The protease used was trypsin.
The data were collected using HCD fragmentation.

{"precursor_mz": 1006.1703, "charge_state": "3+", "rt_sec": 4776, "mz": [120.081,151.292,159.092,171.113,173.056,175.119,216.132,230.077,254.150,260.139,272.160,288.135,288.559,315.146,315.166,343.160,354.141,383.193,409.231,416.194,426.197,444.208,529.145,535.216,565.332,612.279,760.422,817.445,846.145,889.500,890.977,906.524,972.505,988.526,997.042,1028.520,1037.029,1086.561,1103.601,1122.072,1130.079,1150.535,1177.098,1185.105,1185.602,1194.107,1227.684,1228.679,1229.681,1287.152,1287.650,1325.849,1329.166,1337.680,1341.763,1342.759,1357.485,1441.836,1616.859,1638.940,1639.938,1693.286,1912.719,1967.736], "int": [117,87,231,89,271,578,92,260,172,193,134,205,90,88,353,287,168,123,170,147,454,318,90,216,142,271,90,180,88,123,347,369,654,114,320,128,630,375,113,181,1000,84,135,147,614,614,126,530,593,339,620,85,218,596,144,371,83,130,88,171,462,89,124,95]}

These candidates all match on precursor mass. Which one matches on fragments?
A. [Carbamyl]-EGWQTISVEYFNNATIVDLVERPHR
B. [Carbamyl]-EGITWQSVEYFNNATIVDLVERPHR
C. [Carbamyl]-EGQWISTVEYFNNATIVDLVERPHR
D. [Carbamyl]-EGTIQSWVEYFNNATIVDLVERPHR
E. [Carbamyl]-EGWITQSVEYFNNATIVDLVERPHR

[Carbamyl]-EGITWQSVEYFNNATIVDLVERPHR, choice B. Compare the matched b and y ions: 13 for A, 18 for B, 12 for C, 14 for D and 14 for E.

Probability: 99%
Marked peaks:
imm F: 120.08
imm W: 159.09
internal GI: 171.11
b1: 173.06
y1: 175.12
b2: 230.08
internal GIT-18: 254.15
internal TW-28: 260.14
internal GIT: 272.16
internal TW: 288.14
internal WQ: 315.15
a3: 315.17
b3: 343.16
y3: 409.23
internal TWQ: 416.19
b4-18: 426.20
b4: 444.21
y4: 565.33
b5-18: 612.28
y13(2+): 760.42
y14(2+): 817.45
y7-17: 889.50
y15(2+): 890.98
y7: 906.52
y16(2+): 972.51
y17-17(2+): 1028.52
y17(2+): 1037.03
y18(2+): 1086.56
y9-17: 1103.60
y19(2+): 1130.08
y20-18(2+): 1185.11
y20-17(2+): 1185.60
y20(2+): 1194.11
y21(2+): 1287.15
y21(2+) 13C: 1287.65
y22-17(2+): 1329.17
y22(2+): 1337.68
y14-17: 1616.86